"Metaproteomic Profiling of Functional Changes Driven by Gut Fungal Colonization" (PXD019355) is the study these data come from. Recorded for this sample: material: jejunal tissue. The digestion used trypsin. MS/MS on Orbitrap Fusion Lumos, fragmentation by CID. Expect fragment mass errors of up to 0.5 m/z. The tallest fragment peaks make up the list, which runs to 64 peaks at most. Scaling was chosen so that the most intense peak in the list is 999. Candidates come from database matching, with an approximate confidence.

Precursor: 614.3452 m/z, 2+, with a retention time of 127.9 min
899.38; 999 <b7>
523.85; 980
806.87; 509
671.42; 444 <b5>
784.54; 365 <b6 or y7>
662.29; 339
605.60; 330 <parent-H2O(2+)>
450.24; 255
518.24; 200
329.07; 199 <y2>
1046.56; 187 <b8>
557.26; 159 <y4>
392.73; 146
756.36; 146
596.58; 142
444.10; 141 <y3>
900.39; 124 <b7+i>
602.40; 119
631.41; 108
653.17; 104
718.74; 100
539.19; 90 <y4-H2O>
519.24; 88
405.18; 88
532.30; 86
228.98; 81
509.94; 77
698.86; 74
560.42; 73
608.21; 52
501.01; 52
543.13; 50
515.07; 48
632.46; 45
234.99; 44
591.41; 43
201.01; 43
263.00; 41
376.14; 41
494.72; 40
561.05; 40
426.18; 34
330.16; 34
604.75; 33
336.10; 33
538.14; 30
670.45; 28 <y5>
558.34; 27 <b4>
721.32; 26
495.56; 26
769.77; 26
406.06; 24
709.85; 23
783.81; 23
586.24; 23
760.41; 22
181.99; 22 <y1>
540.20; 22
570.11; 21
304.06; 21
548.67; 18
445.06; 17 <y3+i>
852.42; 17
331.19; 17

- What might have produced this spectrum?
  - [TMT6plex]-TIGGILDFY, probability 99%

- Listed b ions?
  b4, b5, b7 and b8.

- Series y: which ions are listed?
  y1, y2, y3, y4 and y5.